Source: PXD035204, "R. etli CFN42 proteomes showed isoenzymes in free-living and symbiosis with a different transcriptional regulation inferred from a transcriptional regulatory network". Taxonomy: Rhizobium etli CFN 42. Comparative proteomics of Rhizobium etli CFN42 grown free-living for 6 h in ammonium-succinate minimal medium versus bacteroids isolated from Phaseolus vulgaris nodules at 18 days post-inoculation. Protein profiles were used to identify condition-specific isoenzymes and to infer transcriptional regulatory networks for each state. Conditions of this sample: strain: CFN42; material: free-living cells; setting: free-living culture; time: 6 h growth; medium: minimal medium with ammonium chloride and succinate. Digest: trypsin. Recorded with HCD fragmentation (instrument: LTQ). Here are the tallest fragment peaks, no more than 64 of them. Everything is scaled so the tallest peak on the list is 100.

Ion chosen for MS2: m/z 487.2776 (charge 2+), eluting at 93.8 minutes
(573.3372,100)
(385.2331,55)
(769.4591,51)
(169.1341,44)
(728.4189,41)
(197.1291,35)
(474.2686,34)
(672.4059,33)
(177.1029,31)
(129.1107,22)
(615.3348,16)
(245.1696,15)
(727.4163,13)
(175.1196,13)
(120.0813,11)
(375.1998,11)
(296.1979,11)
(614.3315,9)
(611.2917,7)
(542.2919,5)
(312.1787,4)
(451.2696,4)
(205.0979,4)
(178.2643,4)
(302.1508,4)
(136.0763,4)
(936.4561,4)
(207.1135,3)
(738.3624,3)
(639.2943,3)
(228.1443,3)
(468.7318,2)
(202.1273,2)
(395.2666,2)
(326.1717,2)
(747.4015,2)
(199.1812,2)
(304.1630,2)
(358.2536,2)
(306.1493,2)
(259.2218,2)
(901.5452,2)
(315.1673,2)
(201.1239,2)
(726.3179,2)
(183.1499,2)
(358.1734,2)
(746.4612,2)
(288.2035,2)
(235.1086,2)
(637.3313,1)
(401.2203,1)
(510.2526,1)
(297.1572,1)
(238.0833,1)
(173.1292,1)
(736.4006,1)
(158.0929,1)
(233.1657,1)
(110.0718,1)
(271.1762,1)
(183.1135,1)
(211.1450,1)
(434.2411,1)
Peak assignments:
y1 +R 175.1196
y2 +E 304.1630
y3 +A 375.1998
y4 +V 474.2686
y5 +V 573.3372
y6 +V 672.4059
y7 +P 769.4591
y7^2 385.2331
b2 +GF 205.0979
b3 +P 302.1508
b4 +V 401.2203
y1-NH3 158.0929
y3-NH3 358.1734
a2 177.1029
internal PV-CO 169.1341
internal PV 197.1291
internal PVV 296.1979
internal PVVV 395.2666
imm F 120.0813
Peptide call: GFPVVVAER (prob. 0.99)
Mods: none
Backbone bonds with an ion: 7 of 8
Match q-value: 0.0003
Protein match: Probable phosphinothricin acetyltransferase (Antibiotic resistance) protein (RHE_CH01235, Q2KAU6)
Location: 54-62
Protein's organism: Rhizobium etli
Residues the ladder does not order: G1-F2